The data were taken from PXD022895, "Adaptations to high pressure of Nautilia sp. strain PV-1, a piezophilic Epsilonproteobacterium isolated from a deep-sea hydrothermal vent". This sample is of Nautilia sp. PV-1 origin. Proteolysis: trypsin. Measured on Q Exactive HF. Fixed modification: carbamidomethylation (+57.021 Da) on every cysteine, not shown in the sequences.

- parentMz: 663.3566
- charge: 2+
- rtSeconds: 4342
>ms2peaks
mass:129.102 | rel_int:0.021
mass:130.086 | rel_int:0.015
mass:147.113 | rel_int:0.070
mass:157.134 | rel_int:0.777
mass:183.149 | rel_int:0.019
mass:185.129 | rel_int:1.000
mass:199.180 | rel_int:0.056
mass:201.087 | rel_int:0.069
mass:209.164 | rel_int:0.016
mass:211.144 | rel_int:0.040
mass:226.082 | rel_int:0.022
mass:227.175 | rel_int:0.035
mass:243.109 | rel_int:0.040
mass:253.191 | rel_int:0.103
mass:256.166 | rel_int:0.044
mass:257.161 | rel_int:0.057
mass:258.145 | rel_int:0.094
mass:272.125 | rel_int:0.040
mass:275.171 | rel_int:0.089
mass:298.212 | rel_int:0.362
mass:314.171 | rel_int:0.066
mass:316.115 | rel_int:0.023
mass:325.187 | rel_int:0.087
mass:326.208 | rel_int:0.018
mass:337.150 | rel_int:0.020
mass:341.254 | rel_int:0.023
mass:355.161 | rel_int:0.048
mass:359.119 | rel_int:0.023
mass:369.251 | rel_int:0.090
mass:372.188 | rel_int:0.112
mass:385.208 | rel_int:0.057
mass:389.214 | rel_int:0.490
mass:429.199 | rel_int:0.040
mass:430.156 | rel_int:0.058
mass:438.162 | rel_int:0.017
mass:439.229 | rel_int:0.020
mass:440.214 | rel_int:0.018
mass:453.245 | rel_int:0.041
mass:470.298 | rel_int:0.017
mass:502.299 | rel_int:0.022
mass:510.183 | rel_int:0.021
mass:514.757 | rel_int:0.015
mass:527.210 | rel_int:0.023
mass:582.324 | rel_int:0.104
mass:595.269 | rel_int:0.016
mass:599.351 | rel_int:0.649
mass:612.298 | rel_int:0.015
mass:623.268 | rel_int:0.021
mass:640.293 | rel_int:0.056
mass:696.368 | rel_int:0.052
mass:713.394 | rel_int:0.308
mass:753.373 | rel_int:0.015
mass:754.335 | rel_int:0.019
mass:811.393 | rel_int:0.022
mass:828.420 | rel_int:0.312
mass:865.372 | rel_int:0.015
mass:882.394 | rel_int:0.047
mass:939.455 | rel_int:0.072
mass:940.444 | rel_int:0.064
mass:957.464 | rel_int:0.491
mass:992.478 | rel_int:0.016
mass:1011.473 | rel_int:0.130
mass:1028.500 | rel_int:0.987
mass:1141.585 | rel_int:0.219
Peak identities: 129.102 y1-18, 130.086 y1-17, 147.113 y1, 157.134 a2, 183.149 internal PI-28, 185.129 b2, 199.180 internal LI-28, 201.087 internal AE, 211.144 internal PI, 227.175 internal LI, 243.109 internal NQ, 257.161 y2-18, 258.145 y2-17, 275.171 y2, 298.212 b3, 314.171 internal IAE, 316.115 internal AED, 325.187 internal NPI, 341.254 a4, 359.119 internal EDN, 369.251 b4, 372.188 y3-17, 389.214 y3, 429.199 internal IAED, 430.156 internal AEDN, 439.229 internal NPIN, 440.214 internal DNPI, 453.245 internal PINQ, 502.299 y4, 514.757 y9(2+), 582.324 y5-17, 599.351 y5, 696.368 y6-17, 713.394 y6, 811.393 y7-17, 828.420 y7, 939.455 y8-18, 940.444 y8-17, 957.464 y8, 1011.473 y9-17, 1028.500 y9, 1141.585 y10
ID: ALIAEDNPINQK
Match confidence: 0.99
Mods: none
Elemental formula: C57H96N16O20
Mass error: -0.0 ppm
Share of listed intensity explained: 92%
Bond coverage: 10 of 11
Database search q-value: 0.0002
Neutral mass: 1324.699 Da
Order not shown by the fragments: A1-L2